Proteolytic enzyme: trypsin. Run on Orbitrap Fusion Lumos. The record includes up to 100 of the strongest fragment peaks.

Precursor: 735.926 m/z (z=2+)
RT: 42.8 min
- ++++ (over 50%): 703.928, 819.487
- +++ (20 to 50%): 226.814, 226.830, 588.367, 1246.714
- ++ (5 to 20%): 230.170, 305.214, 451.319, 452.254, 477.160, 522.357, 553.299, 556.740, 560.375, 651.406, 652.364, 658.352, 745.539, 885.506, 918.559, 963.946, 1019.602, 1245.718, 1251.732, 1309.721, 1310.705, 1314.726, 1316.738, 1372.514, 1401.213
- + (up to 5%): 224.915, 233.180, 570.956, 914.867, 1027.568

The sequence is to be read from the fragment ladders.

The neutral mass of the precursor (m/z 735.926, 2+) is 1469.837 Da.

The y series goes from the C-terminus, and its starting value is water plus a proton (19.018):
y1 451.319: +432.301 = K(+304.21)
y2 522.357: +71.038 = A
y3 651.406: +129.049 = E
y5 819.487: +168.081 = a gap consistent with A + P
y6 918.559: +99.072 = V
y7 1019.602: +101.043 = T
End of the y ladder to MH+: 451.24 = M(+15.99) with the terminal +304.21

b series, N-terminal end first, starting from the mass of a proton (1.007):
b1 452.254: +451.247 = M(+15.99) with the terminal +304.21
b2 553.299: +101.045 = T
b3 652.364: +99.065 = V

What the steps support is [TMTpro]-M[Oxidation]TV[168.081 Da]EAK[TMTpro]; they leave the rest open.

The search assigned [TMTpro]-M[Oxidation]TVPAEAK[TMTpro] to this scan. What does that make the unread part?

The gap of 168.081 is PA, calculated 168.090.
Calculated mass 1469.841 Da; observed 1469.837 Da.

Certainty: 0.99
What each peak is: y1 = 451.319; y2 = 522.357; y3 = 651.406; y5 = 819.487; y6 = 918.559; y7 = 1019.602; b1 = 452.254; b2 = 553.299; b3 = 652.364; b3-CH4SO = 588.367; b6-CH4SO = 885.506; precursor-CH4SO²⁺ = 703.928; cleaved tag = 305.214